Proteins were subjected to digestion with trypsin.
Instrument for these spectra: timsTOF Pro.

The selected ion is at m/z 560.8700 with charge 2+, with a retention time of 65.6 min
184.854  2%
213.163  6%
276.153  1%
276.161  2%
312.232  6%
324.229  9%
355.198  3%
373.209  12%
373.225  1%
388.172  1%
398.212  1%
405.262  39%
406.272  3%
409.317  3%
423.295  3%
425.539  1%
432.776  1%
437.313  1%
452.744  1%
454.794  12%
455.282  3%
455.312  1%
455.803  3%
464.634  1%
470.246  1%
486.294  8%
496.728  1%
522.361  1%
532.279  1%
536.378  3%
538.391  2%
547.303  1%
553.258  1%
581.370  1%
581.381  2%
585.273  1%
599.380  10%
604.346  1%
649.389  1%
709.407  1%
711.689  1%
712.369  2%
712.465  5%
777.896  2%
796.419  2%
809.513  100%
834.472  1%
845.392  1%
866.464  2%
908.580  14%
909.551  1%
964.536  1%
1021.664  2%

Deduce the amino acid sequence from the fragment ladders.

Precursor m/z = 560.8700, charge = 2+, neutral mass = 1119.725 Da.

Stepping through the y ions from the C-terminus, beginning from water plus a proton (19.018):
y2 276.153: +257.135 = a gap consistent with A + W, or E + K, or R + T
y3 373.209: +97.056 = P
y4 486.294: +113.085 = L/I
y5 599.380: +113.086 = L/I
y6 712.465: +113.085 = L/I
y7 809.513: +97.048 = P
y8 908.580: +99.067 = V
y9 1021.664: +113.084 = L/I
MH+ exceeds the last y ion by 99.07, corresponding to V

b ladder, starting at 1.007 for a proton, read from the N-terminus:
b2 213.163: +212.156 = a gap consistent with L/I + V
b3 312.232: +99.069 = V
b5 522.361: +210.129 = a gap consistent with L/I + P

From these steps alone: VLVPLLLP{257.135}. Leu and Ile weigh the same, so both are written L.

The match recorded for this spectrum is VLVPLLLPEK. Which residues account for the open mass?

- EK: calculated 257.138, observed 257.135
Whole peptide: calculated 1119.727 Da, measured 1119.725.

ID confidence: 99%
Peaks accounted for: 213.163: b2; 276.153: y2; 312.232: b3; 324.229: internal PLL; 355.198: y3-H2O; 373.209: y3; 405.262: y7^2; 423.295: internal LVPL; 437.313: internal PLLL; 454.794: y8^2; 486.294: y4; 522.361: b5; 581.370: y5-H2O; 599.380: y5; 712.465: y6; 809.513: y7; 908.580: y8; 1021.664: y9